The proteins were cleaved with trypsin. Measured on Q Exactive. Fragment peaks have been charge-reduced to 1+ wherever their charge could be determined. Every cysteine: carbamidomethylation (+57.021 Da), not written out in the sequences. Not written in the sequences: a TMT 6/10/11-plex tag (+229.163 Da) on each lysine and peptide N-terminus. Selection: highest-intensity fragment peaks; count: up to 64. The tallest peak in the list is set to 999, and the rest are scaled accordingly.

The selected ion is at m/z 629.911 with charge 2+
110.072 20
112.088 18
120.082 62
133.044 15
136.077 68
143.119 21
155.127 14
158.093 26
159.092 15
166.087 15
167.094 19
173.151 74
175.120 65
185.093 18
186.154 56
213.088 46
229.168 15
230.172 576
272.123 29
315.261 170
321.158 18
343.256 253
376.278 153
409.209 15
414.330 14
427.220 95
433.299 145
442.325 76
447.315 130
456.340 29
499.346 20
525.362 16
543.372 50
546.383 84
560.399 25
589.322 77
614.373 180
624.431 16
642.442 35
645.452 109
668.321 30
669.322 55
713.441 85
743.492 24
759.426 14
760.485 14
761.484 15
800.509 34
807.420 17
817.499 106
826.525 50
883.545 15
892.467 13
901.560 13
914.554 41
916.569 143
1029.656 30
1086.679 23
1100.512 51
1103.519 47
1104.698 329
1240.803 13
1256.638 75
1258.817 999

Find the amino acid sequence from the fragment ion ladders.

The neutral mass is 1257.807 Da for the 2+ precursor at m/z 629.911.

y ions: C-terminus first, starting mass water plus a proton (19.018):
y1 376.278: +357.260 = K(+229.16)
y2 433.299: +57.021 = G
y3 546.383: +113.084 = L/I
y4 645.452: +99.069 = V
y5 760.485: +115.033 = D
y6 817.499: +57.014 = G
y7 916.569: +99.070 = V
Between the last y ion and the whole peptide (MH+): 342.25 = L/I with the terminal +229.16

b ladder, read from the N-terminal end, beginning with a proton (1.007):
b1 343.256: +342.249 = L/I with the terminal +229.16
b2 442.325: +99.069 = V
b3 499.346: +57.021 = G
b4 614.373: +115.027 = D
b5 713.441: +99.068 = V
b6 826.525: +113.084 = L/I
b7 883.545: +57.020 = G
Final b -> MH+ less water: 357.26 = K(+229.16)

The matched peptide is IVGDVIGK, calculated mass 1257.806 Da. The masses do not tell L from I, so that choice is not read from the ladders.

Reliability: 99%
Fragment ions:
tag ion: 230.172
internal VGD: 272.123
a1: 315.261
b1: 343.256
y1: 376.278
a2: 414.330
y2: 433.299
b2: 442.325
b3: 499.346
y3: 546.383
b4: 614.373
y4: 645.452
b5: 713.441
y5: 760.485
y6: 817.499
b6: 826.525
b7: 883.545
y7: 916.569
precursor: 1258.817